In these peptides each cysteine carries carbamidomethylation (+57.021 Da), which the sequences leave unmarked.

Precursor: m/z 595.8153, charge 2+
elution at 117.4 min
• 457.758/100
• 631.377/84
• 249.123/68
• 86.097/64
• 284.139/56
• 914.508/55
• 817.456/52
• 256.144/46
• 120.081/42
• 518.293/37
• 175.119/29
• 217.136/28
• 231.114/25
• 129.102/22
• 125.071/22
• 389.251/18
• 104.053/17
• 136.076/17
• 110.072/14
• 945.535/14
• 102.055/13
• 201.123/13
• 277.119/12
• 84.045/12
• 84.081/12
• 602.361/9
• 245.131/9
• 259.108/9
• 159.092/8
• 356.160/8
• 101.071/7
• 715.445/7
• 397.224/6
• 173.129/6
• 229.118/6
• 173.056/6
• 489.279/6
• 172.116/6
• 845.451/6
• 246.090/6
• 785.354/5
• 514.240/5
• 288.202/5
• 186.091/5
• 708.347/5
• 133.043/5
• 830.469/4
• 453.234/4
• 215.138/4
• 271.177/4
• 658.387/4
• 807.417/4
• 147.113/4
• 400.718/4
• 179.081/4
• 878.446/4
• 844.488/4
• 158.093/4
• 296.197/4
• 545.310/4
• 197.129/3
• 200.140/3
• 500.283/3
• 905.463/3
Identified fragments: immonium E-H2O at 84.05, immonium L/I at 86.10, a1+ at 102.06, immonium F at 120.08, y1-NH3+ at 158.09, immonium W at 159.09, y1+ at 175.12, internal TL-H2O at 197.13, internal TL at 215.14, a2+ at 249.12, internal PW-CO at 256.14, b2-H2O+ at 259.11, y2-NH3+ at 271.18, b2+ at 277.12, internal PW at 284.14, y2+ at 288.20, b3-H2O+ at 356.16, y3+ at 389.25, internal PWL at 397.22, y6-NH3++ at 400.72, y7++ at 457.76, y4-H2O+ at 500.28, y4+ at 518.29, y5+ at 631.38, y6+ at 817.46, y7+ at 914.51
Top hit: EFPWLETLR [confident]
Precursor error: +2.4 ppm | Intensity explained: 70% | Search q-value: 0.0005 | Source protein: Protein DPCD (NEMVEDRAFT_v1g107661, A7S7K7) | Order taken from the database: E1-F2

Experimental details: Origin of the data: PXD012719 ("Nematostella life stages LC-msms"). Organism: Nematostella vectensis. The digestion used trypsin. Acquired on Q Exactive with HCD.